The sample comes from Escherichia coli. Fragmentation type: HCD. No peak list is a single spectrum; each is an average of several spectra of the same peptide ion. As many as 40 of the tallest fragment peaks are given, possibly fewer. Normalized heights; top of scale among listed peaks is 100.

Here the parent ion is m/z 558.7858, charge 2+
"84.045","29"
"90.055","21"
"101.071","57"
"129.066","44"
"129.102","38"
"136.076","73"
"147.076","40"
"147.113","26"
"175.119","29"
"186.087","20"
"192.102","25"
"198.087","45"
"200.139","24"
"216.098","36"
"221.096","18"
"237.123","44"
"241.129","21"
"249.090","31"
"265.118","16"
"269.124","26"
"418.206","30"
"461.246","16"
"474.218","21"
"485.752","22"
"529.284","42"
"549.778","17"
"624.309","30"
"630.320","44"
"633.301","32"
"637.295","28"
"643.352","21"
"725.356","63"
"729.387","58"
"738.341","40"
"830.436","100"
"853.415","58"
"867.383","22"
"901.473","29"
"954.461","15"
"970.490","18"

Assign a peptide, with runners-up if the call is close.
1. AGSATVRPTEGA	0.99

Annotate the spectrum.
90.06	y1
147.08	y2
474.22	y5
630.32	y6
729.39	y7
830.44	y8
901.47	y9
129.07	b2
216.10	b3
643.35	b7
970.49	b10
485.75	b10 2+
198.09	b3-H2O
269.12	b4-H2O
101.07	a2
549.78	p-H2O 2+
84.05	imm. E-H2O

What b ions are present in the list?
b2, b3, b7 and b10.

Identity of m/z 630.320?
It is y6 at m/z 630.320: the last 6 residues (RPTEGA), charge 1+.